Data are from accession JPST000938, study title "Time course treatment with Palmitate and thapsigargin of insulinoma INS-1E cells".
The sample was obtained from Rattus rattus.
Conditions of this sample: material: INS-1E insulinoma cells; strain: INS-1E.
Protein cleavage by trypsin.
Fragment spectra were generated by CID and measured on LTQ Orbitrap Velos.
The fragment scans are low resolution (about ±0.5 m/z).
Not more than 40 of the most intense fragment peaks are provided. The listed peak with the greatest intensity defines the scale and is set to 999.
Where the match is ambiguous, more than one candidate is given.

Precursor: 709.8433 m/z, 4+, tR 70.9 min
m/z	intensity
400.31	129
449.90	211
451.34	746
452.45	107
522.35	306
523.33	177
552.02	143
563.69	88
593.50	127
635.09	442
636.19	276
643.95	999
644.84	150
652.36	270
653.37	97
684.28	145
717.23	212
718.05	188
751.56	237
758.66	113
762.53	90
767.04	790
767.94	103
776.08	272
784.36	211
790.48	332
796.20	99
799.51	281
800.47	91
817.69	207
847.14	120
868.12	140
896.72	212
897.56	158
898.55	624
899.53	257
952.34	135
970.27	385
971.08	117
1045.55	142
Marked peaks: 449.90 is y5^2 or b5^2; 451.34 is y1; 452.45 is y1 isotope; 522.35 is y2; 643.95 is y8^2 or b9-18^2; 652.36 is b3; 653.37 is b3 isotope; 751.56 is y4; 767.04 is y10^2; 776.08 is b11^2; 799.51 is b4; 800.47 is b4 isotope; 817.69 is y11^2; 847.14 is b12-18^2; 868.12 is y12^2; 896.72 is y13^2; 898.55 is y5 or b5; 970.27 is y14^2 or b14^2; 1045.55 is b6
Proposed peptide: [iTRAQ8plex]-AM[Oxidation]EFVFGTTFVC[Carbamidomethyl]NNM[Oxidation]DNAK[iTRAQ8plex], very high
Mass error: -1.8 ppm
Backbone bonds with an ion: 10 of 18
Observed mass: 2835.344 Da
Order not shown by the fragments: A1-E3, V5-F6, F10-V11, C12-M15, D16-N17